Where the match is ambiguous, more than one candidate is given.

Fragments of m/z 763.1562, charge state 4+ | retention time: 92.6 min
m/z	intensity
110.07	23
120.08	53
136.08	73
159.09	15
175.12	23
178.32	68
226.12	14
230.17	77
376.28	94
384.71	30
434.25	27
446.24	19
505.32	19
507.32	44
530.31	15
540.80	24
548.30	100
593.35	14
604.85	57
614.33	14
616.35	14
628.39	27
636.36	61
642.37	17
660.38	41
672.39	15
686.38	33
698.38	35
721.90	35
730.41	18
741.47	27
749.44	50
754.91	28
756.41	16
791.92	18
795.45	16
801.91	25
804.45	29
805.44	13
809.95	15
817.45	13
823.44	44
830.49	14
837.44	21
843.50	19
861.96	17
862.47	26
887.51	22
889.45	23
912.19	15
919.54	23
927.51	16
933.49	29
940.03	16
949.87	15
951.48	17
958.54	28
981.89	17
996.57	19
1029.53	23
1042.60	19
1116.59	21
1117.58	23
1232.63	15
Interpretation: (tmt)-AATTGHVIDIYAC(cam)ALDQTGLLEMK(tmt), 99%
PTMs: a TMT 6/10/11-plex tag on the N-terminus, carbamidomethylation on C13 and a TMT 6/10/11-plex tag on K24
Molecular formula: C128[13C]8H223N31[15N]2O41S2
Calculated monoisotopic mass: 3048.6030 Da
Share of listed intensity explained: 43%
Bond coverage: 14 of 23
Protein: Protein transport protein Sec23A (SEC23A, Q15436)
Residues: 338-361
Protein's organism: Homo sapiens
Precursor neutral mass: 3048.596 Da
Order not fixed by the main ion series: A1-H6, I8-D9, L15-D16, Q17-T18, G19-L20
Peaks accounted for:
110.07  immonium H
136.08  immonium Y
230.17  cleaved tag
376.28  y1
384.71  b6²⁺
434.25  b7²⁺
507.32  y2
548.30  b9²⁺
604.85  b10²⁺
636.36  y3
686.38  b11²⁺
721.90  b12²⁺
749.44  y4
801.91  b13²⁺
837.44  b14²⁺
919.54  y6
951.48  b16²⁺

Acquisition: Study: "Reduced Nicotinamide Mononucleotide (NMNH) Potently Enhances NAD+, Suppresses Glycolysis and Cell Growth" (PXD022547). The sample is from Homo sapiens. The sample: material: cultured cells. The peptides result from digestion with trypsin. Instrument: Orbitrap Fusion Lumos; fragmentation: HCD.